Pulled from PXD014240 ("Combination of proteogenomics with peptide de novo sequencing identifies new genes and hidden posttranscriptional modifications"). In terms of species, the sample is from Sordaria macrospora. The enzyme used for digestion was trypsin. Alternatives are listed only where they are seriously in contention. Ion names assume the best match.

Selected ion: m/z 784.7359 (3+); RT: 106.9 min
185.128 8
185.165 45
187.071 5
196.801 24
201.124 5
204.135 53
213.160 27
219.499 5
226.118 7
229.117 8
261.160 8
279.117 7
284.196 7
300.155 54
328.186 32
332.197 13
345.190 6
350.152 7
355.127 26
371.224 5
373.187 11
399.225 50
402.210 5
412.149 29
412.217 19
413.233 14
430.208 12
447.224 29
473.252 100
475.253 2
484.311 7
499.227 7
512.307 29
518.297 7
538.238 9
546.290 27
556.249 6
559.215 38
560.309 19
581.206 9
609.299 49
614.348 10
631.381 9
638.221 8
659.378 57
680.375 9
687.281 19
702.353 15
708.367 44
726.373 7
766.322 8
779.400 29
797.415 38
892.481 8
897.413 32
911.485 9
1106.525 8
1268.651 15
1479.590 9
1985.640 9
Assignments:
m/z 204.14: y2
m/z 355.13: y3
m/z 412.15: y4
m/z 559.22: y5
m/z 687.28: y7
m/z 897.41: y9
m/z 213.16: b2
m/z 328.19: b3
m/z 399.23: b4
m/z 512.31: b5
m/z 659.38: b6
m/z 1268.65: b13-NH3
m/z 185.17: a2
m/z 484.31: a5
m/z 631.38: a6
m/z 226.12: PGA internal
m/z 284.20: VAI internal
m/z 300.16: LDA internal
m/z 332.20: ALF internal
m/z 373.19: PGAF internal
m/z 412.22: PSVQ internal
m/z 430.21: PGAFG internal
m/z 447.22: DALF internal
m/z 581.21: PGAFGC[Trioxidation] internal
Putative IDs:
* VLDALFPSVQGGTVAIPGAFGC[Trioxidation]GK, 0.40
* another sequence or form, 0.60